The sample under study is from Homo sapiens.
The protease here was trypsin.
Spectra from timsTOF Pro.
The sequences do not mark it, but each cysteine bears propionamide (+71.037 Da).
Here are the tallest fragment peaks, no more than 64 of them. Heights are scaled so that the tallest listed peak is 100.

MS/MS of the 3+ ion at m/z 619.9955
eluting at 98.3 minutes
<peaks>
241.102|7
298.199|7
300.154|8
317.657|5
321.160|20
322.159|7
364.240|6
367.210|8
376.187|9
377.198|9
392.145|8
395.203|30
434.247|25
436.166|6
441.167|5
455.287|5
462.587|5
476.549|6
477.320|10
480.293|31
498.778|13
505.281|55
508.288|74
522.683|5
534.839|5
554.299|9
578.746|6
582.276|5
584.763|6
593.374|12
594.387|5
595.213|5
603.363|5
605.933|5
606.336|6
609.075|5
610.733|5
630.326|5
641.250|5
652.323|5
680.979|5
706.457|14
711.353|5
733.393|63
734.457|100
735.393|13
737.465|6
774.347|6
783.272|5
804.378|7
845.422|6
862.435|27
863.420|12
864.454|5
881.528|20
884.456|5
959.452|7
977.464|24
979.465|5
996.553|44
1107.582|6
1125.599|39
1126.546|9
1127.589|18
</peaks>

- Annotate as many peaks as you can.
  m/z 321.160: y2
m/z 434.247: y3
m/z 505.281: y4
m/z 733.393: y6
m/z 862.435: y7
m/z 977.464: y8
m/z 395.203: b4
m/z 508.288: b5
m/z 734.457: b7
m/z 881.528: b8
m/z 996.553: b9
m/z 498.778: b9 2+
m/z 1125.599: b10
m/z 959.452: y8-H2O
m/z 377.198: b4-H2O
m/z 603.363: b6-H2O
m/z 1107.582: b10-H2O
m/z 554.299: b10-H2O 2+
m/z 367.210: a4
m/z 480.293: a5
m/z 300.154: internal-IDA
m/z 376.187: internal-IFD
m/z 392.145: internal-FDE
m/z 477.320: internal-LHII

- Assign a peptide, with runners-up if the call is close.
  SGLHIIIFDEIDAICK - 99%

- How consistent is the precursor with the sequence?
  Calculation gives m/z 619.9975, hence an error of -3.2 ppm.